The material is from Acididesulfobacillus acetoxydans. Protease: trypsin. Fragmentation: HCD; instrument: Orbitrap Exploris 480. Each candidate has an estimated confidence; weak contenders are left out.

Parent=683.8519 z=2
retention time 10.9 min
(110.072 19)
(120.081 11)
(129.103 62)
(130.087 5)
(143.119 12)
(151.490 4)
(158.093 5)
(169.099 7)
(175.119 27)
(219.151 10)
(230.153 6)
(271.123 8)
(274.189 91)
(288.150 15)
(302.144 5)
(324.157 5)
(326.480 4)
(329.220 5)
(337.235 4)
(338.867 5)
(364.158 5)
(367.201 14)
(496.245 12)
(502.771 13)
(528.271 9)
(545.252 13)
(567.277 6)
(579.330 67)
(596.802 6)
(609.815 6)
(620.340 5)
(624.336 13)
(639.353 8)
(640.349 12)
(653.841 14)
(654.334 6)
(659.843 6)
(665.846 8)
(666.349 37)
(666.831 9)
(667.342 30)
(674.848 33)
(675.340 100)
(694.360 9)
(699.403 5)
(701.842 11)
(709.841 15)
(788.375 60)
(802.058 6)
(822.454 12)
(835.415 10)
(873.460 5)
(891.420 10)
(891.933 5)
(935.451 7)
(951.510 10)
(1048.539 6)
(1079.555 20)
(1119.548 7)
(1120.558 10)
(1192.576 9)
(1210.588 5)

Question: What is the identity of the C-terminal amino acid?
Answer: R (arginine).

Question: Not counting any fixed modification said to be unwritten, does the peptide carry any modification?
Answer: No, there is none to report.

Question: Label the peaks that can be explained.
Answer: 675.340 p-NH3++; 579.330 y5; 788.375 b6; 674.848 p-H2O++; 175.119 y1; 1079.555 y9; 288.150 b2; 545.252 b4; 822.454 y7; 120.081 Imm-F; 951.510 y8; 1192.576 b10; 694.360 y6; 271.123 b2-NH3; 935.451 b7; 596.802 b10++; 1048.539 b8; 609.815 y10-NH3++; 302.144 y3-NH3; 158.093 y1-NH3

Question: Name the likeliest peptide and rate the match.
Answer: MRQEKDFLGSR
Certainty: 99%

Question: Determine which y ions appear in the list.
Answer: y1, y5, y6, y7, y8 and y9.